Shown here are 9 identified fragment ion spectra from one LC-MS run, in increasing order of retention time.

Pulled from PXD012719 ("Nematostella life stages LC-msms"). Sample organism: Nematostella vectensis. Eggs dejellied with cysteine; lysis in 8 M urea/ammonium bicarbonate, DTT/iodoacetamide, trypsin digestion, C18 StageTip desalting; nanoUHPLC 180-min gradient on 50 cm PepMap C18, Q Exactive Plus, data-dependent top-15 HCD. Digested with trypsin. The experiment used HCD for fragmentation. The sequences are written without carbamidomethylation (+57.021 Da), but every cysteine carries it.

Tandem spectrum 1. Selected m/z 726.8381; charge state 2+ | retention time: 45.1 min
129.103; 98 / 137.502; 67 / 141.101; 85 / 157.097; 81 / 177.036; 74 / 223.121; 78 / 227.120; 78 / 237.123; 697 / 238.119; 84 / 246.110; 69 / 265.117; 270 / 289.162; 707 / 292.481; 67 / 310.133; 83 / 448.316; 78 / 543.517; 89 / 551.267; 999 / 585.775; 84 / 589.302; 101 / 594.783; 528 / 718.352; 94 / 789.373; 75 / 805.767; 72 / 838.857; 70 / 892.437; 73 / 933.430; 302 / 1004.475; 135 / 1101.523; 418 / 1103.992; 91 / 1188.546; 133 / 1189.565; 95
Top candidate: TYSPAGSAEGKDNR
Posterior probability: 99%
Protein match: FERM adjacent domain-containing protein (NEMVEDRAFT_v1g171267, A7SJJ2)
Measured neutral mass: 1451.662 Da
Annotation: 237.123 = a2; 265.117 = b2; 289.162 = y2; 551.267 = y11++; 585.775 = y12-H2O++; 589.302 = y5; 594.783 = y12++; 718.352 = y6; 789.373 = y7; 933.430 = y9; 1004.475 = y10; 1101.523 = y11; 1188.546 = y12

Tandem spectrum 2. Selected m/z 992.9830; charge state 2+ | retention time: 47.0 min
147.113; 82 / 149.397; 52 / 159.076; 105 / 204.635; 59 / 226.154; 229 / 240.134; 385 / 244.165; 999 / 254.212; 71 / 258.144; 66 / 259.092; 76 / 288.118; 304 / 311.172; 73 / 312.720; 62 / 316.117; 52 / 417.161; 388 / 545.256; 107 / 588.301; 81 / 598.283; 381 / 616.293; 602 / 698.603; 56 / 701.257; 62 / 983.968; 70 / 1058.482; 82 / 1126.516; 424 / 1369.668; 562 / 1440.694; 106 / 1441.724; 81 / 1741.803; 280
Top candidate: TGEEKAPLTTNQNQNDPK
Posterior probability: 90%
Protein match: Uncharacterized protein (NEMVEDRAFT_v1g247335, A7STM9)
Measured neutral mass: 1983.951 Da
Annotation: 147.113 = y1; 159.076 = b2; 226.154 = y2-H2O; 240.134 = internal EK-H2O; 244.165 = y2; 258.144 = internal EK; 259.092 = internal EE; 288.118 = b3; 417.161 = b4; 545.256 = b5; 588.301 = a6; 598.283 = b6-H2O; 616.293 = b6; 983.968 = precursor-H2O++; 1058.482 = y9; 1369.668 = y12; 1440.694 = y13; 1741.803 = b16

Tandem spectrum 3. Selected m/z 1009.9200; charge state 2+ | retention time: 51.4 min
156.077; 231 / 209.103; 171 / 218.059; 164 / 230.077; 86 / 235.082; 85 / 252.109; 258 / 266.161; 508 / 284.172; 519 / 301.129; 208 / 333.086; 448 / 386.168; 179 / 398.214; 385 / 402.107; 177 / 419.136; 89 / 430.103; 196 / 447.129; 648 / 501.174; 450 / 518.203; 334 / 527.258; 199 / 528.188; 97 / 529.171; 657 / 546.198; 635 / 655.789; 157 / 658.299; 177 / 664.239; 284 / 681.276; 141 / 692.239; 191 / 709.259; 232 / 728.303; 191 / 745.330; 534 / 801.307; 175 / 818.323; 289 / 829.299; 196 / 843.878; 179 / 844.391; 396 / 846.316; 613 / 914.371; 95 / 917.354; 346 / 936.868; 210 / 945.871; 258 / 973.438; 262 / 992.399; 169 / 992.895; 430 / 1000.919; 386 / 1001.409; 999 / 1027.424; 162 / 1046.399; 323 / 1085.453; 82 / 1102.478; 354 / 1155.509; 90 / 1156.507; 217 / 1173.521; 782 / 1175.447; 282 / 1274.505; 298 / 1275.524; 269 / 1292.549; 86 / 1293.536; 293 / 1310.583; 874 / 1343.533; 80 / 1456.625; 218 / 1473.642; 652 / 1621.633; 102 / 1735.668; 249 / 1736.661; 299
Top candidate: CGDNVYHAEEVSMENHK
Posterior probability: 99%
Measured neutral mass: 2017.825 Da
Annotation: 209.103 = internal HA; 218.059 = b2; 230.077 = internal DN; 252.109 = internal NH; 266.161 = y2-H2O; 284.172 = y2; 301.129 = internal YH; 333.086 = b3; 386.168 = internal GDNV; 398.214 = y3; 419.136 = a4; 430.103 = b4-NH3; 447.129 = b4; 518.203 = a5; 527.258 = y4; 528.188 = b5-H2O; 529.171 = b5-NH3; 546.198 = b5; 655.789 = y11++; 658.299 = y5; 681.276 = b12++; 692.239 = b6-NH3; 709.259 = b6; 728.303 = y6-NH3; 745.330 = y6; 818.323 = a7; 829.299 = b7-NH3; 843.878 = y14++; 844.391 = y7; 846.316 = b7; 917.354 = b8; 936.868 = b16++; 973.438 = y8; 1000.919 = precursor-H2O++; 1001.409 = precursor-NH3++; 1046.399 = b9; 1085.453 = y9-NH3; 1102.478 = y9; 1155.509 = y10-H2O; 1173.521 = y10; 1175.447 = b10; 1274.505 = b11; 1310.583 = y11; 1343.533 = b12-H2O; 1456.625 = y12-NH3; 1473.642 = y12; 1621.633 = b14; 1735.668 = b15; 1736.661 = b15 isotope

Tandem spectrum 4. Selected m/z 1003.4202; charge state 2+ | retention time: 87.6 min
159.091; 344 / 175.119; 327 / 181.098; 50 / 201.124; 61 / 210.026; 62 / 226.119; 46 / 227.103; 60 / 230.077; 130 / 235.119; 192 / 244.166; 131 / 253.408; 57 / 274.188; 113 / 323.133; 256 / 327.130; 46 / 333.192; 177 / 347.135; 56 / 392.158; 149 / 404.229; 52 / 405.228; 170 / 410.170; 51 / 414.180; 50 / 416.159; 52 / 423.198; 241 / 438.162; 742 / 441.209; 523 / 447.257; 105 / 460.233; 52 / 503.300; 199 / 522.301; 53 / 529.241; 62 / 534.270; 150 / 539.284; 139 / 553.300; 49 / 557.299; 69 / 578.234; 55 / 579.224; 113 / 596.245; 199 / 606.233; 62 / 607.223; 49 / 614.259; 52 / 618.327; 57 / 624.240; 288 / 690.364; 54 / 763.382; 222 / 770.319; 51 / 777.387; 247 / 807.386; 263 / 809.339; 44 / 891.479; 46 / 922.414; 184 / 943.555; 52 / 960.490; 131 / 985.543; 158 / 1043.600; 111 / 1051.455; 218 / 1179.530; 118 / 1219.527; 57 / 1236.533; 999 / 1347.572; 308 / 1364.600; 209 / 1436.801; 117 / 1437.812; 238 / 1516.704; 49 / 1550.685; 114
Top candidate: EPNDWQGQEDCLEMVR
Posterior probability: 99%
Protein match: Macrophage mannose receptor 1-like (NEMVEDRAFT_v1g196785, A7RGD7)
Measured neutral mass: 2004.826 Da
Annotation: 159.091 = Imm-W; 175.119 = y1; 227.103 = b2; 230.077 = internal ND; 274.188 = y2; 323.133 = b3-H2O; 327.130 = internal PND; 405.228 = y3; 416.159 = internal NDW; 438.162 = b4-H2O; 534.270 = y4; 624.240 = b5-H2O; 770.319 = b6; 807.386 = y6; 922.414 = y7; 1051.455 = y8; 1179.530 = y9; 1236.533 = y10; 1347.572 = y11-NH3; 1364.600 = y11; 1550.685 = y12

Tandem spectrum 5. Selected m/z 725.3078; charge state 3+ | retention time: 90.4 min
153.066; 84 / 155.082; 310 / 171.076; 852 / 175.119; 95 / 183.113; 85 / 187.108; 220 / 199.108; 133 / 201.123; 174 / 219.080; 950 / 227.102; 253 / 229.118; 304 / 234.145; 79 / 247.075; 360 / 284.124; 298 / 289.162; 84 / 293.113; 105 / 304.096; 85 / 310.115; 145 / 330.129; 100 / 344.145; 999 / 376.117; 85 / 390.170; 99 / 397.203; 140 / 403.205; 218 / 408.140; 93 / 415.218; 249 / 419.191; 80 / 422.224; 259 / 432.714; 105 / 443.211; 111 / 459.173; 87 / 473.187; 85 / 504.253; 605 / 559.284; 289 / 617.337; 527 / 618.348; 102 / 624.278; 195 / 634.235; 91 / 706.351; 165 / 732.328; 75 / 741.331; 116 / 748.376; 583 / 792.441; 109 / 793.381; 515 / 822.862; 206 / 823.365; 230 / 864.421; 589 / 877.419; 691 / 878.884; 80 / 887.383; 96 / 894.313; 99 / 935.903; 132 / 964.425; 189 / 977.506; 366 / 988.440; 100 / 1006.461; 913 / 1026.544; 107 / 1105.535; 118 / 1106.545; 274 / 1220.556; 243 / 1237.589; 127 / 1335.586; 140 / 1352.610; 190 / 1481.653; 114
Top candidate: DMGPEYEDMELASFHSTSK
Posterior probability: 99%
Protein match: alanine transaminase (NEMVEDRAFT_v1g236165, A7T0S1)
Measured neutral mass: 2172.902 Da
Annotation: 219.080 = a2; 234.145 = y2; 247.075 = b2; 284.124 = internal GPE; 304.096 = b3; 376.117 = internal EDM; 408.140 = internal YED; 422.224 = y4; 432.714 = y8++; 559.284 = y5; 624.278 = y16+++; 634.235 = internal PEYED; 706.351 = y6; 732.328 = y13-H2O++; 741.331 = y13++; 793.381 = y7; 822.862 = y14++; 823.365 = y14++ isotope; 864.421 = y8; 887.383 = y15++; 935.903 = y16++; 964.425 = y17++; 977.506 = y9; 1106.545 = y10; 1220.556 = y11-NH3; 1237.589 = y11; 1335.586 = y12-NH3; 1352.610 = y12; 1481.653 = y13
Probable co-eluting peptide: LDDVEEMLTNNR/2 at m/z 724.84, with 175.119 = y1; 229.118 = b2; 289.162 = y2; 344.145 = b3; 403.205 = y3; 443.211 = b4; 504.253 = y4; 617.337 = y5; 748.376 = y6; 877.419 = y7; 1006.461 = y8; 1105.535 = y9

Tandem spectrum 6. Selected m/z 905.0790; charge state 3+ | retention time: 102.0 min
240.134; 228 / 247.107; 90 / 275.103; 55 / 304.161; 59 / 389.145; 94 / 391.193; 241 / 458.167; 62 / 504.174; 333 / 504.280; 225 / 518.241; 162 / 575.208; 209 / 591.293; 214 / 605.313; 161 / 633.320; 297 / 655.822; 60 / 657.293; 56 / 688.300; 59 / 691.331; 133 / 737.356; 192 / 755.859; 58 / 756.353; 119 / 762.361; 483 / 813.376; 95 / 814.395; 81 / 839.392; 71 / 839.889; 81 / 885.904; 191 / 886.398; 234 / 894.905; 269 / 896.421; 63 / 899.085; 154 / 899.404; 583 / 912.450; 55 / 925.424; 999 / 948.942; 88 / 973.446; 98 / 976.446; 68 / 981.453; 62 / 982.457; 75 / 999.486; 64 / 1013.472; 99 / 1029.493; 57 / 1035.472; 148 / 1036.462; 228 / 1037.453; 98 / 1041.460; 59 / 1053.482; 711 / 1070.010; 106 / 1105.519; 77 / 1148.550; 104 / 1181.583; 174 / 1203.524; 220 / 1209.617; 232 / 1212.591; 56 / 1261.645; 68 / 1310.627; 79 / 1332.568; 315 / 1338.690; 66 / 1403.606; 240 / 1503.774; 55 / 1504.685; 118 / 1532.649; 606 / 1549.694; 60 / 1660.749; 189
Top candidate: [-17.0265]-QYNDALERTEEAEKQYEEISER
Posterior probability: 99%
Protein match: Tropomyosin (NEMVEDRAFT_v1g237239, Q6S5G5)
Measured neutral mass: 2712.215 Da
Annotation: 247.107 = a2; 275.103 = b2; 304.161 = y2; 389.145 = b3; 391.193 = y3; 504.174 = b4; 504.280 = y4; 518.241 = y8-H2O++; 575.208 = b5; 591.293 = y9++; 633.320 = y5; 655.822 = y10++; 688.300 = b6; 691.331 = y11++; 755.859 = y12++; 762.361 = y6; 885.904 = b15-H2O++; 886.398 = b15-NH3++; 894.905 = b15++; 899.085 = precursor-H2O+++; 899.404 = precursor-NH3+++; 925.424 = y7; 948.942 = y15++; 973.446 = b8; 976.446 = b16++; 1013.472 = y16++; 1035.472 = y8-H2O; 1036.462 = y8-NH3; 1053.482 = y8; 1070.010 = y17++; 1105.519 = y18++; 1181.583 = y9; 1203.524 = b10; 1310.627 = y10; 1332.568 = b11; 1403.606 = b12; 1532.649 = b13; 1660.749 = b14

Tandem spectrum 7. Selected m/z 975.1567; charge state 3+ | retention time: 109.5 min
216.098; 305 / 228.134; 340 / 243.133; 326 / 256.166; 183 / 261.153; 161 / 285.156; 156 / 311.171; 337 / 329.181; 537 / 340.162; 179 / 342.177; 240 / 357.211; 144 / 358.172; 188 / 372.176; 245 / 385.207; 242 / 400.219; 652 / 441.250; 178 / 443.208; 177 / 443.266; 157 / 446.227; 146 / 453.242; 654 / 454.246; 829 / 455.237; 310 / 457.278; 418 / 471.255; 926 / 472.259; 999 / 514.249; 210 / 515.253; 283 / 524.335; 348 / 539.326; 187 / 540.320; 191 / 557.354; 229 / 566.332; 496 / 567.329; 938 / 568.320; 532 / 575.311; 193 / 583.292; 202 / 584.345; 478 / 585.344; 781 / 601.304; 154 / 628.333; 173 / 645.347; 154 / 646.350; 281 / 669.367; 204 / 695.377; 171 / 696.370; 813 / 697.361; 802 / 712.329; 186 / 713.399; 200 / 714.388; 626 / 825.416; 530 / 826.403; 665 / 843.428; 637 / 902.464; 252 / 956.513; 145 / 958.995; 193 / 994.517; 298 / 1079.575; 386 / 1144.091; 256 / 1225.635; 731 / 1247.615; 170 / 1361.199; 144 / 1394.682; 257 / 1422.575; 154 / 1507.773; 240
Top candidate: TTDGVYEGIAIGGDRYPGTTFIDHVLR
Posterior probability: 90%
Protein match: ATP-citrate synthase (NEMVEDRAFT_v1g211386, A7SFA3)
Measured neutral mass: 2922.448 Da
Annotation: 311.171 = y5-H2O++; 441.250 = y7-H2O++; 524.335 = y4; 628.333 = y11++; 902.464 = y16++; 958.995 = y17++; 994.517 = y18++; 1079.575 = y20++; 1144.091 = y21++; 1225.635 = y22++; 1361.199 = y25++

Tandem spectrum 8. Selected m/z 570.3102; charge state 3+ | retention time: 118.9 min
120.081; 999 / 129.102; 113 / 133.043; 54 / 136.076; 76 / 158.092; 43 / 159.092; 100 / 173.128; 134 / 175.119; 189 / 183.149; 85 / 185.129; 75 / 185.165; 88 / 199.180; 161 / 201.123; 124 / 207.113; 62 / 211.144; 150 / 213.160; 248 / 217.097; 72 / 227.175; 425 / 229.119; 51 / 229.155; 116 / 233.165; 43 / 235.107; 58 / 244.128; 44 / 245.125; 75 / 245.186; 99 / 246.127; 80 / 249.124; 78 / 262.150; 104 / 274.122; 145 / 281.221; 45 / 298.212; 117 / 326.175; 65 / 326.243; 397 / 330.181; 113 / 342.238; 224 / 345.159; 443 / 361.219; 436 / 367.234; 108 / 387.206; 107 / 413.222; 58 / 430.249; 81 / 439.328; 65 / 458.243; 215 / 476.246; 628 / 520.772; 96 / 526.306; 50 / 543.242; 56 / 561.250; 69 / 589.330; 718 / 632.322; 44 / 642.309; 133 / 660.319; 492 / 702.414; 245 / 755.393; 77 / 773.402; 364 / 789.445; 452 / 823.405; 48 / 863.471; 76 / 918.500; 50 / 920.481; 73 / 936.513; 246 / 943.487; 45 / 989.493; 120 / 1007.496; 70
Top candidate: KDDTTVIFSLLDVSR
Posterior probability: 99%
Protein match: Uncharacterized protein (NEMVEDRAFT_v1g213955, A7SL33)
Measured neutral mass: 1707.909 Da
Annotation: 120.081 = Imm-F; 158.092 = y1-NH3; 173.128 = internal TV-CO; 175.119 = y1; 185.165 = internal VI-CO; 199.180 = internal LL-CO; 201.123 = internal TV; 207.113 = internal FS-CO; 213.160 = internal VI; 217.097 = internal FS-H2O; 227.175 = internal LL; 229.119 = internal LD; 235.107 = internal FS; 244.128 = b2; 245.125 = y2-NH3; 262.150 = y2; 361.219 = y3; 387.206 = b7++; 476.246 = y4; 543.242 = b5-H2O; 561.250 = b5; 589.330 = y5; 632.322 = a6; 642.309 = b6-H2O; 660.319 = b6; 702.414 = y6; 755.393 = b7-H2O; 773.402 = b7; 789.445 = y7; 918.500 = y8-H2O; 936.513 = y8; 989.493 = b9-H2O; 1007.496 = b9

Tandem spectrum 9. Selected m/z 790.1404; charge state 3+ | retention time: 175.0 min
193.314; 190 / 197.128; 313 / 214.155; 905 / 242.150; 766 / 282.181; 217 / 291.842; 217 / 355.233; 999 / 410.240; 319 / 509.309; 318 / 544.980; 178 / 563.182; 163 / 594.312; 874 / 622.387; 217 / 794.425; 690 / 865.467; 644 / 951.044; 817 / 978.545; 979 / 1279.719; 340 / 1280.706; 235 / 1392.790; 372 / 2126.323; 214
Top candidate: QLLLPALQVISTILASLGPQHR
Posterior probability: 90%
Measured neutral mass: 2367.399 Da
Annotation: 214.155 = a2; 242.150 = b2; 282.181 = internal LPA; 355.233 = b3; 410.240 = internal PALQ; 509.309 = internal PALQV; 594.312 = y5; 622.387 = internal PALQVI; 794.425 = y7; 865.467 = y8; 951.044 = y18++; 978.545 = y9; 1279.719 = y12; 1392.790 = y13